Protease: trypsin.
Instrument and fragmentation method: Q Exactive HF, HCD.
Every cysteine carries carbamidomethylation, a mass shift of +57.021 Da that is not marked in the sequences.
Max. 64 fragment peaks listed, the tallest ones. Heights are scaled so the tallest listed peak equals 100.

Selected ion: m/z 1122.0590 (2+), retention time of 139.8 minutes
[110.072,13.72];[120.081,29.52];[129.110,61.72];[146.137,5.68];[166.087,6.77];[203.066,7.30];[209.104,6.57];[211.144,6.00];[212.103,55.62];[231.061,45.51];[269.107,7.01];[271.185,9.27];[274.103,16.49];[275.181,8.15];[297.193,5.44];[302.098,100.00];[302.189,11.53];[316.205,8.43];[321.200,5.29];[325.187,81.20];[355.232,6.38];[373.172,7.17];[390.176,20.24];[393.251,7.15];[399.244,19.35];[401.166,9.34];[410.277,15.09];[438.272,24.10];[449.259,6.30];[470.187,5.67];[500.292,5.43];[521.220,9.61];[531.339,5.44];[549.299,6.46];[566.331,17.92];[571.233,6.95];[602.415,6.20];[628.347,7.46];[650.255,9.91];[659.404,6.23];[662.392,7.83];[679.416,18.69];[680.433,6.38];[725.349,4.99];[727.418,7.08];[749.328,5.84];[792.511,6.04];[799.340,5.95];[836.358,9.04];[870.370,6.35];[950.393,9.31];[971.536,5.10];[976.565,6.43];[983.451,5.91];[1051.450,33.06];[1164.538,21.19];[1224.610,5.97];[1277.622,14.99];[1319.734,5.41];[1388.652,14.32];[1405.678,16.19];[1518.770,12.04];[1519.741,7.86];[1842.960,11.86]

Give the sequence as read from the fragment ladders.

Taking the precursor at m/z 1122.0590 with its charge of 2+, we get a neutral mass of 2242.103 Da.

Series: y; read from: C-terminus; start: water plus a proton (19.018):
y? 390.176: +371.158 = residues left unassigned
y? 521.220: +131.044 = M
y? 650.255: +129.035 = E
y? 749.328: +99.073 = V
y? 836.358: +87.030 = S
y? 950.393: +114.035 = N
y? 1051.450: +101.057 = T
y? 1164.538: +113.088 = L/I
y? 1277.622: +113.084 = L/I
y? 1405.678: +128.056 = Q
y? 1518.770: +113.092 = L/I
y? 1842.960: +324.190 = residues left unassigned
Remainder from the last y ion to MH+: 400.15 = residues left unassigned

Stepping through the b ions from the N-terminus, beginning from a proton (1.007):
b2 231.061: +230.054 = perhaps D + D
b3 302.098: +71.037 = A
b4 401.166: +99.068 = V
b? 725.349: +324.183 = residues left unassigned

Partial sequence: <gap 230.054>AV<gap 324.183>LQLLTNSVEM<gap 371.158>. Any L could be I.

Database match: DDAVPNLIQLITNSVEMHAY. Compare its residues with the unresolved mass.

- DD: calculated 230.054, observed 230.054
- PNL: calculated 324.180, observed 324.183
- HAY: calculated 371.159, observed 371.158
The whole peptide comes to 2242.094 Da, against 2242.103 measured.

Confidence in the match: 0.99
Labelled peaks:
* 390.176 = y3
* 521.220 = y4
* 650.255 = y5
* 749.328 = y6
* 836.358 = y7
* 950.393 = y8
* 1051.450 = y9
* 1164.538 = y10
* 1277.622 = y11
* 1405.678 = y12
* 1518.770 = y13
* 1842.960 = y16
* 231.061 = b2
* 302.098 = b3
* 401.166 = b4
* 725.349 = b7
* 1388.652 = y12-NH3
* 203.066 = a2
* 274.103 = a3
* 373.172 = a4
* 209.104 = int. HA
* 212.103 = int. PN
* 269.107 = int. MH
* 325.187 = int. PNL
* 355.232 = int. LIQ
* 438.272 = int. PNLI
* 566.331 = int. PNLIQ
* 679.416 = int. PNLIQL
* 110.072 = Imm-H